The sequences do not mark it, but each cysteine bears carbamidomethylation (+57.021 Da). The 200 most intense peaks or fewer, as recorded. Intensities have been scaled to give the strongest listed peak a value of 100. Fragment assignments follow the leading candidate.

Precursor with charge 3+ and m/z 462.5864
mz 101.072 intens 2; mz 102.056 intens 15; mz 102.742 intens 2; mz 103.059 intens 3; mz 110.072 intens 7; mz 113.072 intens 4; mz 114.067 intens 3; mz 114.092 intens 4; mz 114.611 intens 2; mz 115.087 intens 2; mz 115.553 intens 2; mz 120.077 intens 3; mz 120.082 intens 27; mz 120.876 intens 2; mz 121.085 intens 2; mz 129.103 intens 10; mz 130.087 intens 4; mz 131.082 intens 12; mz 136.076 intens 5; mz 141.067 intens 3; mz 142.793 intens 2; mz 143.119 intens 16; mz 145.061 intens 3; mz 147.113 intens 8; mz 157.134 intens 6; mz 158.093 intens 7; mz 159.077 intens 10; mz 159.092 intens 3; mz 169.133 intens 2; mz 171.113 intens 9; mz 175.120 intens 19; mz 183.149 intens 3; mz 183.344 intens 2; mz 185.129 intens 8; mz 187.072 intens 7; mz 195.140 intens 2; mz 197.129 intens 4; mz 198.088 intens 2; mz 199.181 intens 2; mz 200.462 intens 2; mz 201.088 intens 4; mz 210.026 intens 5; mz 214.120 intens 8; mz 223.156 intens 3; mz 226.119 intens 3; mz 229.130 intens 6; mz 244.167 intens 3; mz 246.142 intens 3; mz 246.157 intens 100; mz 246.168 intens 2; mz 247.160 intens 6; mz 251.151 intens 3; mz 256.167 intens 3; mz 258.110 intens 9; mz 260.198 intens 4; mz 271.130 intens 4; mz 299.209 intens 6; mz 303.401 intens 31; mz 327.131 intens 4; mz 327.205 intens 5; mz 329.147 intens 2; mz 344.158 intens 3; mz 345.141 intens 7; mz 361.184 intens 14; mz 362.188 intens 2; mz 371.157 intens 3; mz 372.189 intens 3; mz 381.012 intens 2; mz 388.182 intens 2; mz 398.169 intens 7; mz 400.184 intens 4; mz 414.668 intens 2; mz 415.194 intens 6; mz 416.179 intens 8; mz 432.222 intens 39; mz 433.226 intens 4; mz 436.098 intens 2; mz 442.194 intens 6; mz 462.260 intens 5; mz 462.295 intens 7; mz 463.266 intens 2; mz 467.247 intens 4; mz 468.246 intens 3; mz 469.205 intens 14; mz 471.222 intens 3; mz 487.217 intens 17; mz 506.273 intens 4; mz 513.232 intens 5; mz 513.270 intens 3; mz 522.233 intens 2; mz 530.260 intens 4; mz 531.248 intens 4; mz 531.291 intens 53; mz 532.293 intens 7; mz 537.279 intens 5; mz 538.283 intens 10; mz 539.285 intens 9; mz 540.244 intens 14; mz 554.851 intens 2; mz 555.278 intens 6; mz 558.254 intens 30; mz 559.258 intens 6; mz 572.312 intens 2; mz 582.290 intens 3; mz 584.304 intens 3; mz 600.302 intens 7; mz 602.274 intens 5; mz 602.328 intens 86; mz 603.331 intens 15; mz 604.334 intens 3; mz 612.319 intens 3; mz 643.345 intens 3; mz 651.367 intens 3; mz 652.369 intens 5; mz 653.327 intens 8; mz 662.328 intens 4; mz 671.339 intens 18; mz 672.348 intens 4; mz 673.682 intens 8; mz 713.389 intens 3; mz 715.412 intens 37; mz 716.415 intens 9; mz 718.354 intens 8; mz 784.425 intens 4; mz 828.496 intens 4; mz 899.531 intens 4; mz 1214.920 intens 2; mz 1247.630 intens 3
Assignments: imm(E) at 102.056 | imm(E) isotope at 103.059 | a2 at 131.082 | b2-H2O at 141.067 | internal-AV-CO at 143.119 | internal-SG at 145.061 | internal-AI-CO at 157.134 | y1-NH3 at 158.093 | b2 at 159.077 | internal-AV at 171.113 | y1 at 175.120 | internal-AI at 185.129 | internal-GE at 187.072 | b3-H2O at 198.088 | internal-EA at 201.088 | internal-AAA at 214.120 | y2-NH3 at 229.130 | y2 at 246.157 | y2 isotope at 247.160 | internal-AAI at 256.167 | internal-GEA at 258.110 | b4-H2O at 327.131 | internal-AAAI at 327.205 | internal-GEAA at 329.147 | y3-NH3 at 344.158 | b4 at 345.141 | y3 at 361.184 | y3 isotope at 362.188 | a5 at 388.182 | b5-H2O at 398.169 | y4-NH3 at 415.194 | b5 at 416.179 | y4 at 432.222 | y4 isotope at 433.226 | b6-H2O at 469.205 | b6 at 487.217 | a7 at 530.260 | y5 at 531.291 | y5 isotope at 532.293 | b7-H2O at 540.244 | b7 at 558.254 | b7 isotope at 559.258 | y6 at 602.328 | y6 isotope at 603.331 | y6 2nd isotope at 604.334 | a8 at 643.345 | b8-H2O at 653.327 | b8 at 671.339 | b8 isotope at 672.348 | y7 at 715.412 | y7 isotope at 716.415 | b9 at 784.425 | y8 at 828.496 | y9 at 899.531
Sequences that fit: {"ASGEAAAIIAVADAR": "very strong, 99%"}
Chemical formula: C58H100N18O21
Theoretical neutral mass: 1384.7310 Da
Precursor mass error: +4.6 ppm
Bond coverage: 12 of 14
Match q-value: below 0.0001
Source protein: SD03319p (Stoml2, Q8T3K9)
Species: Drosophila melanogaster

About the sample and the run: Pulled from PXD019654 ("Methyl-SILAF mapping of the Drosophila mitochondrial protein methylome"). The sample material stems from Drosophila melanogaster. Larvae grown on holidic food with light or isotope-labelled serine; total larval proteins reduced, alkylated, trypsin-digested, desalted on C18; LC-MS/MS on Q Exactive HF. Digestion of the proteins employed trypsin. Fragmentation mode: HCD.